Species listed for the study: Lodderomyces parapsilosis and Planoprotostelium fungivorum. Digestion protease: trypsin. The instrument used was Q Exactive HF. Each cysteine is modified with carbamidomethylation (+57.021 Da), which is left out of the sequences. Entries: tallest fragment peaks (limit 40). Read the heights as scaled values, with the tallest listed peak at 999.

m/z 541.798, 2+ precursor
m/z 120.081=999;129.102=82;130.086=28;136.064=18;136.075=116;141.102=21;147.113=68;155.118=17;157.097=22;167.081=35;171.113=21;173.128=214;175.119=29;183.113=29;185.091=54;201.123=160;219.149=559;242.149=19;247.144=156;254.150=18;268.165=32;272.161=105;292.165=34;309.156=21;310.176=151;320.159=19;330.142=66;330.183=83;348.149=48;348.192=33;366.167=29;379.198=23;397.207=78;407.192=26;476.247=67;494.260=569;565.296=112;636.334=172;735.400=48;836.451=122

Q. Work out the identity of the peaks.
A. 120.081 = F immonium, 129.102 = y1-H2O, 130.086 = y1-NH3, 136.075 = Y immonium, 147.113 = y1, 157.097 = int(PS-CO), 167.081 = int(PS-H2O), 171.113 = int(VA), 173.128 = int(VT-CO), 183.113 = int(VT-H2O), 185.091 = int(PS), 201.123 = int(VT), 219.149 = a2, 242.149 = int(VAA), 247.144 = b2, 254.150 = int(TVA-H2O), 272.161 = int(TVA), 292.165 = y2-H2O, 310.176 = y2, 330.183 = b3-H2O, 348.192 = b3, 379.198 = y3-H2O, 397.207 = y3, 476.247 = y4-H2O, 494.260 = y4, 565.296 = y5, 636.334 = y6, 735.400 = y7, 836.451 = y8

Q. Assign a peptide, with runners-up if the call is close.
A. FVTVAAPSYK
Probability correct: 99%
Runners-up: n/a

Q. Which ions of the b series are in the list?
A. b2 and b3.

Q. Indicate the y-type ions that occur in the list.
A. y1, y2, y3, y4, y5, y6, y7 and y8.

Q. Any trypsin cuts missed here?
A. No, none.

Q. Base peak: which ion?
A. m/z 120.081 is identified as F immonium, representing the immonium ion of phenylalanine.